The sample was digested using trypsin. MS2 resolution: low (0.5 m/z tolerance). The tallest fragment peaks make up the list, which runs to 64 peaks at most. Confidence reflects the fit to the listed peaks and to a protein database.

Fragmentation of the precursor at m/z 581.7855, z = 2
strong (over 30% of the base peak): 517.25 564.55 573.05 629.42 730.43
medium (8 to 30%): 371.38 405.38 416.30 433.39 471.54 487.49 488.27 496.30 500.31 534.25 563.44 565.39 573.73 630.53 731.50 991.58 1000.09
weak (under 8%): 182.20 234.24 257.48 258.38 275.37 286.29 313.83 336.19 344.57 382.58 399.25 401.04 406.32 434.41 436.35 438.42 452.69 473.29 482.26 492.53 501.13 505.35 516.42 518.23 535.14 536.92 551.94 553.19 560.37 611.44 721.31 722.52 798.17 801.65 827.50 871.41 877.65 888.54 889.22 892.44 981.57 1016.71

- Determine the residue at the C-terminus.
  Lysine, written K.

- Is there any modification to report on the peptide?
  No modification to report.

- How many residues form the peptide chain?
  10 residues long.

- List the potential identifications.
  GNNFTPWAQK, probability 99%

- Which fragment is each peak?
  275.37 [y2], 286.29 [b3], 405.38 [a4], 416.30 [b4-17], 433.39 [b4], 434.41 [b4 isotope], 487.49 [y8-18^2], 496.30 [y8^2], 517.25 [b5-17], 518.23 [b5-17 isotope], 534.25 [b5], 535.14 [b5 isotope], 573.05 [prec-18^2], 611.44 [y5-18], 629.42 [y5], 630.53 [y5 isotope], 730.43 [y6], 731.50 [y6 isotope], 871.41 [b8-17], 877.65 [y7], 888.54 [b8], 991.58 [y8]

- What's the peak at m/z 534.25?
  Peak m/z 534.25 -> b5: the first 5 residues (GNNFT), charge 1+.

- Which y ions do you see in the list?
  y2, y5, y6, y7 and y8.